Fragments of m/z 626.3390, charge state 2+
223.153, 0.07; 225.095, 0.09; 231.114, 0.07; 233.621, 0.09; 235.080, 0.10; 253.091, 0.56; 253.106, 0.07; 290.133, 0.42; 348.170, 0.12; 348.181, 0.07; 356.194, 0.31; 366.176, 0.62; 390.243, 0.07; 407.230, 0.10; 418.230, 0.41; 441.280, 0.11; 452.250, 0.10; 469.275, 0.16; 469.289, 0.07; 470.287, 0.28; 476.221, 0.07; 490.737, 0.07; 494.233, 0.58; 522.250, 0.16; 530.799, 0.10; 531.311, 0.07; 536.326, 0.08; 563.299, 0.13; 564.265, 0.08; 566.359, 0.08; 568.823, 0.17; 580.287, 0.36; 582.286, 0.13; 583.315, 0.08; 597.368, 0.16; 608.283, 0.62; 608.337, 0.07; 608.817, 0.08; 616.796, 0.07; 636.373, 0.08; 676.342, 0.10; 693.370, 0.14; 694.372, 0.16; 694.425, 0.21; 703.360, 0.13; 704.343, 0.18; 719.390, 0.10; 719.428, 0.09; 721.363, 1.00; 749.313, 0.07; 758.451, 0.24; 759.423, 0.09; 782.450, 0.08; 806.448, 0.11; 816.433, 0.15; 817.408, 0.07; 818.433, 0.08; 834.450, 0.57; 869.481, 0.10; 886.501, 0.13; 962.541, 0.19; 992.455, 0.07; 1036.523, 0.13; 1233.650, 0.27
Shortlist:
  DHIQNLLKPSS - 99%
PTMs: none; Molecular formula: C54H90N16O18; Error: +1.2 ppm; Explained intensity: 66%; Bonds covered: 8 of 10; Source protein: Alpha-1,2-galactosyltransferase (gma12, Q09174); Protein's organism: Schizosaccharomyces pombe; Measured neutral mass: 1250.663 Da; Stretches of unproven order: P9-S11
Explained peaks:
223.153, 0.07 ?; 225.095, 0.09 a2; 231.114, 0.07 ?; 233.621, 0.09 ?; 235.080, 0.10 b2-H2O; 253.091, 0.56 b2; 253.106, 0.07 ?; 290.133, 0.42 y3; 348.170, 0.12 b3-H2O; 348.181, 0.07 ?; 356.194, 0.31 int. IQN; 366.176, 0.62 b3; 390.243, 0.07 ?; 407.230, 0.10 ?; 418.230, 0.41 y4; 441.280, 0.11 ?; 452.250, 0.10 ?; 469.275, 0.16 int. IQNL; 469.289, 0.07 ?; 470.287, 0.28 ?; 476.221, 0.07 b4-H2O; 490.737, 0.07 ?; 494.233, 0.58 b4; 522.250, 0.16 ?; 530.799, 0.10 ?; 531.311, 0.07 y5; 536.326, 0.08 ?; 563.299, 0.13 ?; 564.265, 0.08 ?; 566.359, 0.08 ?; 568.823, 0.17 y10²⁺; 580.287, 0.36 a5; 582.286, 0.13 ?; 583.315, 0.08 ?; 597.368, 0.16 ?; 608.283, 0.62 b5; 608.337, 0.07 ?; 608.817, 0.08 ?; 616.796, 0.07 ?; 636.373, 0.08 ?; 676.342, 0.10 ?; 693.370, 0.14 a6; 694.372, 0.16 ?; 694.425, 0.21 ?; 703.360, 0.13 b6-H2O; 704.343, 0.18 b6-NH3; 719.390, 0.10 ?; 719.428, 0.09 ?; 721.363, 1.00 b6; 749.313, 0.07 ?; 758.451, 0.24 y7; 759.423, 0.09 ?; 782.450, 0.08 ?; 806.448, 0.11 a7; 816.433, 0.15 b7-H2O; 817.408, 0.07 b7-NH3; 818.433, 0.08 ?; 834.450, 0.57 b7; 869.481, 0.10 y8-NH3; 886.501, 0.13 y8; 962.541, 0.19 b8; 992.455, 0.07 ?; 1036.523, 0.13 ?; 1233.650, 0.27 ?

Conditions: Source species: Schizosaccharomyces pombe 927. Sample conditions: material: mitochondria; extract: anti-cMyc immunoprecipitate. The protease here was trypsin. Instrument = timsTOF Pro.